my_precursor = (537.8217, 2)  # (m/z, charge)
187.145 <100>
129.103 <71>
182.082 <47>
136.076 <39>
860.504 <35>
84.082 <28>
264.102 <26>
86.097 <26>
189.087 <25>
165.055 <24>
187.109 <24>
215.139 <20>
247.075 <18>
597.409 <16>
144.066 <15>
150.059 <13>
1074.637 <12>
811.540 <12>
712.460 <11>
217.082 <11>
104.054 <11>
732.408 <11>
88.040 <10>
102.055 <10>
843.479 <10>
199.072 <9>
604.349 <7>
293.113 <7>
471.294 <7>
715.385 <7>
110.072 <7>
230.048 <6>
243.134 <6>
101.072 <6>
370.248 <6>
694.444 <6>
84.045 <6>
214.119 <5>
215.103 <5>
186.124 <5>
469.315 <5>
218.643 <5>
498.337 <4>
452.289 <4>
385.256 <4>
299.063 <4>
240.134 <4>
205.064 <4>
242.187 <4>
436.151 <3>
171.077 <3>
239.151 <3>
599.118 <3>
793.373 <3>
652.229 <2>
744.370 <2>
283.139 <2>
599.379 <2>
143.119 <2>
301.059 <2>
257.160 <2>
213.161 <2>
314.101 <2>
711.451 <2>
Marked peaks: 150.059 = y1 +M, 264.102 = y2 +N, 604.349 = y5 +KLV, 732.408 = y6 +Q, 860.504 = y7 +K, 215.139 = b2 +TL, 471.294 = b4 +KQ, 811.540 = b7 +KLV, 247.075 = y2-NH3, 715.385 = y6-NH3, 843.479 = y7-NH3, 187.145 = a2, 1074.637 = p, 370.248 = internal LKQ, 385.256 = internal KQK, 469.315 = internal QKLV, 498.337 = internal LKQK, 84.045 = Q-NH3 immonium, 84.082 = K-NH3 immonium, 86.097 = L/I immonium, 101.072 = Q immonium, 104.054 = M immonium
Top candidate: TLKQKLVNM
Certainty: 99%
Next best: none in contention
PTMs: none
Chemical formula: C47H87N13O13S
Precursor error: +2.0 ppm
Share of listed intensity explained: 47%
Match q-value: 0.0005
Precursor neutral mass: 1073.629 Da
Order not shown by the fragments: T1-L2, K5-V7

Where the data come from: This sample is of Homo sapiens origin. The sample: extract: MHC class I immunoprecipitated peptides. Keep in mind that nobody digested this sample with a protease before measuring it. The data come from orbitrap.